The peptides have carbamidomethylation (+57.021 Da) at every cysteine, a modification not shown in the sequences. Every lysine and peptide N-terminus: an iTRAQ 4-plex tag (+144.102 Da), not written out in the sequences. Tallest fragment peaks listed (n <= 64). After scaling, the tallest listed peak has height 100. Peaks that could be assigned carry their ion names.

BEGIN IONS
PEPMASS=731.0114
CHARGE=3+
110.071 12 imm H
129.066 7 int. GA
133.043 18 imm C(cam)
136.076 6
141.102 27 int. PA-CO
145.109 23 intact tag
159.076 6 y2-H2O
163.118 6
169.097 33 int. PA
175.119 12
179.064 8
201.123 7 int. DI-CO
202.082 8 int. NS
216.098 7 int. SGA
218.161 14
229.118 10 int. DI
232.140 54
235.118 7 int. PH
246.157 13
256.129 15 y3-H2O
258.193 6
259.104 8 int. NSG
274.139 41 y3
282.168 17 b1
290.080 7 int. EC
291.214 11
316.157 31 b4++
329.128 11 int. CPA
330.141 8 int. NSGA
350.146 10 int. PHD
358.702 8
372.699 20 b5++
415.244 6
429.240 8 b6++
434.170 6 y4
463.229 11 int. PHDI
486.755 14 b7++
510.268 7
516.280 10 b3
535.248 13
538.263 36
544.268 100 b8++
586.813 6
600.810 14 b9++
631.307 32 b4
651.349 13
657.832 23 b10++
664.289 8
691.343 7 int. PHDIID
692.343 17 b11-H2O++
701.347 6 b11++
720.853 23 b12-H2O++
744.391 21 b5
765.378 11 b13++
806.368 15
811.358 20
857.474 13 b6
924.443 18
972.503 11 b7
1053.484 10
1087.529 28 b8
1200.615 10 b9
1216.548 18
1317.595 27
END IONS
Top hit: HPHDIIDDINSGAVECPAS, probability 0.99
Mods: only the fixed ones
Calculated monoisotopic mass: 2190.0133 Da
Precursor error: -0.4 ppm
Bond coverage: 13 of 18
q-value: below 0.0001
Observed mass: 2190.012 Da

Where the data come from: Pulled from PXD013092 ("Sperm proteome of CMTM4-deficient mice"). Material from Mus musculus was analysed. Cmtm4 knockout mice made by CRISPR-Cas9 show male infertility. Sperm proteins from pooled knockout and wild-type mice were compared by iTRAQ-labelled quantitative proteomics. Sample details: material: sperm; itraq mix: Cmtm4 knockout and wild type. Digestion of the proteins employed trypsin. Analysis was carried out on Q Exactive.